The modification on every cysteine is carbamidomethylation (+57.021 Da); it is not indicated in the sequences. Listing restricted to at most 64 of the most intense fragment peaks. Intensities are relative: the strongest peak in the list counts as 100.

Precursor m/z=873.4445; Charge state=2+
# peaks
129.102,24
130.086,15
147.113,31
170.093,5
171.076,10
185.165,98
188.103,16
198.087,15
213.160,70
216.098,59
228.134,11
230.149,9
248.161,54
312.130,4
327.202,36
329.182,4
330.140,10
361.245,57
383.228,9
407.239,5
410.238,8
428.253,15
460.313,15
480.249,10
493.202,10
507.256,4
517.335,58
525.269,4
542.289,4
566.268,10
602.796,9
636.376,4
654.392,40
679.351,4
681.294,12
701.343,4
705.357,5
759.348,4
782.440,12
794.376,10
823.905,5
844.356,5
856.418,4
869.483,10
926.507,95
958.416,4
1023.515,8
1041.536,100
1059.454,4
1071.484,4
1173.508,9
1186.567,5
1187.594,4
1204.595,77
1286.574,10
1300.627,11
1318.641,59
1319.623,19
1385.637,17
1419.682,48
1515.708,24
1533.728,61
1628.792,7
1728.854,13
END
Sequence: VLNTNYDGSQHGVLTK, 0.99
Chemical formula: C75H120N22O26
Theoretical neutral mass: 1744.8744 Da
Precursor mass error: +0.0 ppm
Bonds covered: 14 of 15
Protein: Catalase-peroxidase (katG, A0A2J8CR15)
Residues: 643-658
Order not shown by the fragments: S9-Q10
Ions assigned: 129.102 (y1-H2O); 130.086 (y1-NH3); 147.113 (y1); 185.165 (a2); 188.103 (internal NT-CO); 198.087 (internal NT-H2O); 213.160 (b2); 216.098 (internal NT); 228.134 (internal LN); 230.149 (y2-H2O); 248.161 (y2); 312.130 (internal NTN-H2O); 327.202 (b3); 329.182 (internal LNT); 330.140 (internal NTN); 361.245 (y3); 407.239 (internal HGVL); 410.238 (b4-H2O); 428.253 (b4); 460.313 (y4); 493.202 (internal NTNY); 517.335 (y5); 525.269 (b5-NH3); 542.289 (b5); 602.796 (y11++); 636.376 (y6-H2O); 654.392 (y6); 701.343 (y13-H2O++); 705.357 (b6); 823.905 (y15++); 869.483 (y8); 926.507 (y9); 1023.515 (y10-H2O); 1041.536 (y10); 1204.595 (y11); 1286.574 (b12); 1300.627 (y12-H2O); 1318.641 (y12); 1385.637 (b13); 1419.682 (y13); 1515.708 (y14-H2O); 1533.728 (y14); 1628.792 (y15-H2O)

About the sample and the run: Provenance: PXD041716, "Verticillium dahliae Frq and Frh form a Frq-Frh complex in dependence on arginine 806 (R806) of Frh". Material from Verticillium dahliae JR2 was analysed. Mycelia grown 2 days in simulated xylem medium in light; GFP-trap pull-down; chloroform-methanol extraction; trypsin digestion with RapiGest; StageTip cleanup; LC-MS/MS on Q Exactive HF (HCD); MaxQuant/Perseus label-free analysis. Sample details: strain: JR2; material: mycelium; medium: simulated xylem medium; time: 2 days; extract: GFP pull-down eluate. The digest was prepared with trypsin. Acquisition was done on Q Exactive HF. Processing: isotope clusters collapsed and converted to charge 1; other peaks left as measured.